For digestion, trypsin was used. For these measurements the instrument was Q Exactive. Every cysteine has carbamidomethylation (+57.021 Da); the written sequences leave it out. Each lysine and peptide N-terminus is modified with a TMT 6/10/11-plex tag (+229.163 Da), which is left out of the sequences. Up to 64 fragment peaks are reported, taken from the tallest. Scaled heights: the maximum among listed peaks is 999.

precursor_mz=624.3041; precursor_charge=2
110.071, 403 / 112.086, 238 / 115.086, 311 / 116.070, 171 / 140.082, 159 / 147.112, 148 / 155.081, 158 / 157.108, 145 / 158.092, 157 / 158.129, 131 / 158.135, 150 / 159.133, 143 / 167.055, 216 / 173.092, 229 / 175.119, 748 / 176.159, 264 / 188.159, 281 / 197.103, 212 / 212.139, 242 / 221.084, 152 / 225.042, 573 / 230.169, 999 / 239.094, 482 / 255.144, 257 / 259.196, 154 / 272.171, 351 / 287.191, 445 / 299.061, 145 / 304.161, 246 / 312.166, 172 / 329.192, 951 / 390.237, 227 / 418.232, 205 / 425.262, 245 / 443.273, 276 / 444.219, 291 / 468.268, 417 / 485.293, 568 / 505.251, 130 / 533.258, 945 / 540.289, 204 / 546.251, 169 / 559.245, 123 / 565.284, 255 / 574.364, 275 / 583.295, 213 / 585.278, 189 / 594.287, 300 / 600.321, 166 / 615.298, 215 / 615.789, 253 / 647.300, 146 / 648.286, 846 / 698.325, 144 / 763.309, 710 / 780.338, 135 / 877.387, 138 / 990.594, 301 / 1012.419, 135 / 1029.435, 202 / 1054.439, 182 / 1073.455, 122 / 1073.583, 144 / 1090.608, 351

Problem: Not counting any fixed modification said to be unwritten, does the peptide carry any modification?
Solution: No modifications to list.

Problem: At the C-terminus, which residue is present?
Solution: Arginine, i.e. R.

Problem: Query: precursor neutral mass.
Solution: That works out to 1246.594 Da: (m/z − 1.00728) × 2.

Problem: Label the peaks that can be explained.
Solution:
  112.09 imm R-NH3
  155.08 int. GP
  157.11 y(1)-H2O
  158.09 y(1)-NH3
  175.12 y(1)
  230.17 whole tag
  255.14 y(2)-NH3
  259.20 a(1)
  272.17 y(2)
  287.19 b(1)
  312.17 y(3)-NH3
  329.19 y(3)
  390.24 a(2)
  418.23 b(2)
  468.27 y(4)-NH3
  485.29 y(4)
  533.26 b(3)
  583.30 y(5)-NH3
  600.32 y(5)
  615.30 parent-H2O²⁺
  615.79 parent-NH3²⁺
  648.29 b(4)
  698.33 y(6)-NH3
  763.31 b(5)

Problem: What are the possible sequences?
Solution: GMDDDRGPR (99%)

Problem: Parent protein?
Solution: Eukaryotic translation initiation factor 3 subunit A (EIF3A, Q14152), residues 961 to 969.